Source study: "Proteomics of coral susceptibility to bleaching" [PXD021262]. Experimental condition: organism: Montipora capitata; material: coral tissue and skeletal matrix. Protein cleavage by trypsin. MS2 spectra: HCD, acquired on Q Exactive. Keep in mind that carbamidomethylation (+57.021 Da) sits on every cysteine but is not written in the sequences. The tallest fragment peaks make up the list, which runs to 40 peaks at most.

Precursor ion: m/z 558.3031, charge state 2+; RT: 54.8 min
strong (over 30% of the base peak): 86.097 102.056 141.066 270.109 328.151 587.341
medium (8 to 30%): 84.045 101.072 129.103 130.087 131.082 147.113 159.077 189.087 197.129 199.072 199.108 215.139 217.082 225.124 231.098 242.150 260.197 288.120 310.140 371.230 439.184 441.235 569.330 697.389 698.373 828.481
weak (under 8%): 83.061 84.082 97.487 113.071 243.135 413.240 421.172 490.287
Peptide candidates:
* ASELQPTELK (prob. 99%)
Modified residues: none | Elemental formula: C48H82N12O18 | Calculated monoisotopic mass: 1114.5870 Da | Share of listed intensity explained: 93% | Bond coverage: 6 of 9 | Observed mass: 1114.592 Da | Residues the ladder does not order: A1-S2, L4-Q5, T7-E8
Peaks accounted for:
  84.045 Imm-E-H2O
  84.082 Imm-K-NH3
  86.097 Imm-L/I
  101.072 Imm-Q
  102.056 Imm-E
  129.103 y1-H2O
  130.087 y1-NH3
  131.082 a2
  141.066 b2-H2O
  147.113 y1
  159.077 b2
  189.087 internal SE-CO
  199.072 internal SE-H2O
  199.108 internal PT
  215.139 internal EL-CO
  217.082 internal SE
  225.124 internal EL-H2O
  231.098 internal TE
  242.150 internal LQ
  243.135 internal EL
  260.197 y2
  270.109 b3-H2O
  288.120 b3
  310.140 internal PTE-H2O
  328.151 internal PTE
  371.230 y3-H2O
  441.235 internal PTEL
  490.287 y4
  569.330 y5-H2O
  587.341 y5
  697.389 y6-H2O
  698.373 y6-NH3
  828.481 y7